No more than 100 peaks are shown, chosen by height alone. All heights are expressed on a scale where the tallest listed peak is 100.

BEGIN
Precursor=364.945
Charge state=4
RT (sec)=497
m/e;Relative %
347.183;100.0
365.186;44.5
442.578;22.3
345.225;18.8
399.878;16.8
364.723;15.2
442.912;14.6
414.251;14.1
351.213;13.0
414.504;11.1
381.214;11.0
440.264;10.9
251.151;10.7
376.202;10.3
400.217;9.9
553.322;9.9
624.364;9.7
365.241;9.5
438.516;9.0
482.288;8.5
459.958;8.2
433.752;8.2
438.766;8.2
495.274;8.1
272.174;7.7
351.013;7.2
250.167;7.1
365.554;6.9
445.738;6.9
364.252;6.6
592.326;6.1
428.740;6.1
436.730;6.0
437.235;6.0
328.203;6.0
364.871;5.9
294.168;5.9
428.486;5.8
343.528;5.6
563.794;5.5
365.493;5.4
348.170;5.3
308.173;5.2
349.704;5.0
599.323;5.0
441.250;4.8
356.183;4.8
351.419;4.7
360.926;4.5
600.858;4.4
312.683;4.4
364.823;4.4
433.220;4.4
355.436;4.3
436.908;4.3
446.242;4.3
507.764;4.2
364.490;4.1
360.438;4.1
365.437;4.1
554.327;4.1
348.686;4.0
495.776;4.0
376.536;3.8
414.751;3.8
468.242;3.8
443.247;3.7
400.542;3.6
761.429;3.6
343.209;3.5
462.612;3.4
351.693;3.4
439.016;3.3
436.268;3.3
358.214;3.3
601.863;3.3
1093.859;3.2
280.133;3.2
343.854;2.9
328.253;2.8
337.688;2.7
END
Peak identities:
  308.17 int(AHV)
  312.68 y6++
  328.20 y3-NH3
  345.23 y3
  348.69 b6++
  360.44 precursor-H2O++++
  376.20 y10+++
  376.54 y10+++ isotope
  381.21 y7++
  399.88 y11+++
  436.27 int(KAHV)
  436.73 y8-H2O++
  437.24 y8-H2O++ isotope
  442.58 y12+++
  442.91 y12+++ isotope
  443.25 y12+++ 2nd isotope
  445.74 y8++
  446.24 y8++ isotope
  468.24 b4
  482.29 y4
  495.27 y9++
  495.78 y9++ isotope
  553.32 y5
  554.33 y5 isotope
  563.79 y10++
  599.32 y11++
  624.36 y6
  761.43 y7
Plausible peptides:
1) MKAHVEHAAHVAR (prob. 99%)
Molecular formula: C62H101N23O16S | Calculated monoisotopic mass: 1455.7517 Da | Matched intensity: 32% | Backbone bonds with an ion: 10 of 12 | Source protein: Cys/Met metabolism PLP-dependent enzyme (MXAN_1955, Q1DAY0) | Protein positions: 259-271 | Species: Myxococcus xanthus | Neutral mass: 1455.751 Da | Residues whose order the peaks leave open: V11-R13

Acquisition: Organism: Myxococcus xanthus DK 1622. Digestion: trypsin. Acquired on Orbitrap Exploris 480 with HCD.